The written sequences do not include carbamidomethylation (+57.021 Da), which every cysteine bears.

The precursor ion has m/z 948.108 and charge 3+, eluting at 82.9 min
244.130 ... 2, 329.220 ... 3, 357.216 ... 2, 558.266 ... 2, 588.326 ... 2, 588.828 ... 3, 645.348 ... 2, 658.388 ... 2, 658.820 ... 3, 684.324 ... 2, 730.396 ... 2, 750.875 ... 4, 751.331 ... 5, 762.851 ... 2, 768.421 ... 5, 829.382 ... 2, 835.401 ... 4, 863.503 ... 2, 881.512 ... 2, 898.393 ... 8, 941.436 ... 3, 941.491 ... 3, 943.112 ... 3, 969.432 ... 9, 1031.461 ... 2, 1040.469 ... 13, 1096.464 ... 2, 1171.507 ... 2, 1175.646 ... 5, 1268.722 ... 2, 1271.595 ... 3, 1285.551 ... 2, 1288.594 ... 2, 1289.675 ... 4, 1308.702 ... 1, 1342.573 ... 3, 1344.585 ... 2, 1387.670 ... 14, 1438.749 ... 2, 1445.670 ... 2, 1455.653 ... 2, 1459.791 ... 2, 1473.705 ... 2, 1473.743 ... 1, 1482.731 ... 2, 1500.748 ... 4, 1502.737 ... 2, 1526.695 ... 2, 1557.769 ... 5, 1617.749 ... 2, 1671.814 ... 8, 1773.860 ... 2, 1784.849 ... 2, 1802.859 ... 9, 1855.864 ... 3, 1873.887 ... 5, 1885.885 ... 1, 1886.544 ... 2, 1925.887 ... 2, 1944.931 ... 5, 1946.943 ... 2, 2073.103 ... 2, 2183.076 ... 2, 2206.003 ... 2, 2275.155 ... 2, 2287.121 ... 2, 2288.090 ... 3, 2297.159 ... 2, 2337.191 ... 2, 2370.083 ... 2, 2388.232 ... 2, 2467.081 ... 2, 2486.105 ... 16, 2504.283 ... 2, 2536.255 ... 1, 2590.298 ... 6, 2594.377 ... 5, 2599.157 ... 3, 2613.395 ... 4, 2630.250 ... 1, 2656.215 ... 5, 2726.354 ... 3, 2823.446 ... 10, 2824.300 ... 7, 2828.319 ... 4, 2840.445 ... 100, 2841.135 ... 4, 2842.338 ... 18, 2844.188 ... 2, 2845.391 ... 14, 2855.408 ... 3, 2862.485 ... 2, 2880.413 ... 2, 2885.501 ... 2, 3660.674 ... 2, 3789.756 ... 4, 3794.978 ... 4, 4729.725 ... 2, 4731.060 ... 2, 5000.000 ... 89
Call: SVGLPDVHSGYGFAIGNMAAFDYNDPK
Assignment confidence: near certain
Could also be: none
Modified residues: none; Order taken from the database: S1-V2, P5-F13, D22-Y23, N24-D25, P26-K27
Marked peaks: {"y6": 751.331, "y7": 898.393, "y8": 969.432, "y9": 1040.469, "y10": 1171.507, "y11": 1285.551, "y12": 1342.573, "y13": 1455.653, "y14": 1526.695, "y23": 2486.105, "y25": 2656.215, "b3": 244.130, "b4": 357.216, "b13²⁺": 658.820, "b14": 1387.670, "b15": 1500.748, "b15²⁺": 750.875, "b16": 1557.769, "b17": 1671.814, "b18": 1802.859, "b19": 1873.887, "b20": 1944.931, "b23": 2370.083, "b25": 2599.157, "b15-H2O": 1482.731, "b18-H2O": 1784.849, "b19-H2O": 1855.864, "b24-NH3": 2467.081, "a4": 329.220}

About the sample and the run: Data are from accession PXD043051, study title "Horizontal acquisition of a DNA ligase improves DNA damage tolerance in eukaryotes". The analysed material came from Adineta vaga. Sample details: material: whole animal soluble protein extract. Protease used: trypsin. Instrument for these spectra: timsTOF Pro.